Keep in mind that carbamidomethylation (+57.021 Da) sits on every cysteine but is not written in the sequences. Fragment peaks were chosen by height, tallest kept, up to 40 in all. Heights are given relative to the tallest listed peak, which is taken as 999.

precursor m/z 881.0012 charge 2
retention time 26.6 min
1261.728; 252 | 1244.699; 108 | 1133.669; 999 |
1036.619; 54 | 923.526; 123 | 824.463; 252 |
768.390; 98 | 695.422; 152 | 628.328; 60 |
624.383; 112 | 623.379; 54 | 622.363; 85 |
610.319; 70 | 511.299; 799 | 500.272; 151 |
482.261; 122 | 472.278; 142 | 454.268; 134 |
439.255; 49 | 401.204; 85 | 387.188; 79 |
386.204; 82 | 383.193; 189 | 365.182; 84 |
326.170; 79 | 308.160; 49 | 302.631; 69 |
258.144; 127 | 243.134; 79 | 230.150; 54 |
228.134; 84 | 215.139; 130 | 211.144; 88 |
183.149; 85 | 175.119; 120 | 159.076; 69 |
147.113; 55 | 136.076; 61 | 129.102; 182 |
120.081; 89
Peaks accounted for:
- internal-TG, 159.076
- y1, 175.119
- internal-PL-CO, 183.149
- internal-PL, 211.144
- a2, 215.139
- internal-VQ, 228.134
- b2, 243.134
- internal-TGV, 258.144
- b3-H2O, 326.170
- b4-H2O, 383.193
- internal-TGVQ, 386.204
- b4, 401.204
- internal-PLVE, 439.255
- a5, 472.278
- b5-H2O, 482.261
- b5, 500.272
- y5, 511.299
- b6-H2O, 610.319
- y12-H2O++, 622.363
- internal-PLVEAL, 623.379
- y6, 624.383
- b6, 628.328
- y7, 695.422
- y8, 824.463
- y9, 923.526
- y10, 1036.619
- y11, 1133.669
- y12-NH3, 1244.699
- y12, 1261.728
Proposed peptides:
1. ELTGVQPLVEALPPAAR, probability 0.99
Modifications: none; Monoisotopic mass: 1759.9832 Da; Mass error: +2.6 ppm; Intensity explained: 83%; Source protein: Chloroplast inner envelope protein (LOC104583675, A0A2K2D016); Protein positions: 53-69; Taxon: Brachypodium distachyon; Measured neutral mass: 1759.988 Da

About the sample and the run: Biological source: Brachypodium distachyon. Sample conditions: material: leaf; health: healthy; extract: co-immunoprecipitation eluate, in-gel trypsin digest. Proteolytic enzyme: trypsin. The instrument was Q Exactive HF, and the fragmentation method was HCD.